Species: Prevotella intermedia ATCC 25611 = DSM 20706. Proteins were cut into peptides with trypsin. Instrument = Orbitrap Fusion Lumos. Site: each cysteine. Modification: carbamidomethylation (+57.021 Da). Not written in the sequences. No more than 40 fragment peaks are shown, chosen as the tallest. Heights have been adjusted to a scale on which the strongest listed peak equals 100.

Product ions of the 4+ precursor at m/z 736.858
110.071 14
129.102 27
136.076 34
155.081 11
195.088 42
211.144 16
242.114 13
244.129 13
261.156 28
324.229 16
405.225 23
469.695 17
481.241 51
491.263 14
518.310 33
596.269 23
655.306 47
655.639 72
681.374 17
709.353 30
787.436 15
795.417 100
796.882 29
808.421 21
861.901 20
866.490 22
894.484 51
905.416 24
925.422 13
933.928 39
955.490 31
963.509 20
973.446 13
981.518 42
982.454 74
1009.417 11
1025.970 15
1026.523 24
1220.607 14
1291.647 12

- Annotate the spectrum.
    261.156 y2
  481.241 y4
  596.269 y5
  709.353 y6
  808.421 y7
  955.490 y8
  1026.523 y9
  1220.607 y11
  1291.647 y12
  861.901 y16^2
  905.416 y17^2
  933.928 y18^2
  982.454 y19^2
  655.306 y19^3
  1025.970 y20^2
  195.088 b2
  405.225 b4
  518.310 b5
  681.374 b6
  795.417 b8
  894.484 b9
  981.518 b10
  491.263 b10^2
  129.102 y1-18
  244.129 y2-17
  925.422 y18-17^2
  973.446 y19-18^2
  963.509 b10-18
  866.490 a9
  155.081 int(PG)
  211.144 int(PL)
  242.114 int(SPG)
  324.229 int(PLI)
  110.071 Imm-H
  136.076 Imm-Y
  655.639 y19^3+i

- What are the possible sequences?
  GHPLIYGGVSPGSMGQDAGHAFVIDGYNK [0.99]